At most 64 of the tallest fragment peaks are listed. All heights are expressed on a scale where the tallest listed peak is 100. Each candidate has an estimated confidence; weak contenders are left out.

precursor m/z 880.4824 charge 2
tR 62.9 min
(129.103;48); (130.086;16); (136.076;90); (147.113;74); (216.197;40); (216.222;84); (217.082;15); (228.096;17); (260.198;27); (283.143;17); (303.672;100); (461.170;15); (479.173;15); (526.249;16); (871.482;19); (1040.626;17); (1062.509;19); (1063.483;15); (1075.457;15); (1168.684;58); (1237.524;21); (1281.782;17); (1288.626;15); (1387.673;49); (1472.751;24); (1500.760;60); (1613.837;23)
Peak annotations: y1-H2O 129.103, y1-NH3 130.086, imm. Y 136.076, y1 147.113, y2 260.198, b4-H2O 461.170, b4 479.173, parent-H2O²⁺ 871.482, y9 1040.626, b9 1062.509, y10 1168.684, y11 1281.782, b11 1288.626, b12 1387.673, b13 1500.760, b14 1613.837
Top hit: EGYELQVSRPEVIIK 99%
Modified residues: none | Formula: C79H130N20O25 | Bonds covered: 8 of 14 | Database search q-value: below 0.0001 | Taxon: Streptococcus mutans

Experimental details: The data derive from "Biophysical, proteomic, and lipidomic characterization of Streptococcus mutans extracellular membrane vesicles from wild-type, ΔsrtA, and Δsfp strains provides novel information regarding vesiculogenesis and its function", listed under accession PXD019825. Sample source (organism): Streptococcus mutans serotype C. Streptococcus mutans wild type and deletion mutants of sortase A and the 4'-phosphopantetheinyl transferase Sfp were compared. These runs are the proteomes of cytoplasmic membrane preparations from each strain. The design tests how the gene deletions change the membrane proteome. Recorded for this sample: material: cytoplasmic membrane; medium: Terleckyj defined medium; genotype: wild type. The protease here was trypsin. The data come from Q Exactive HF.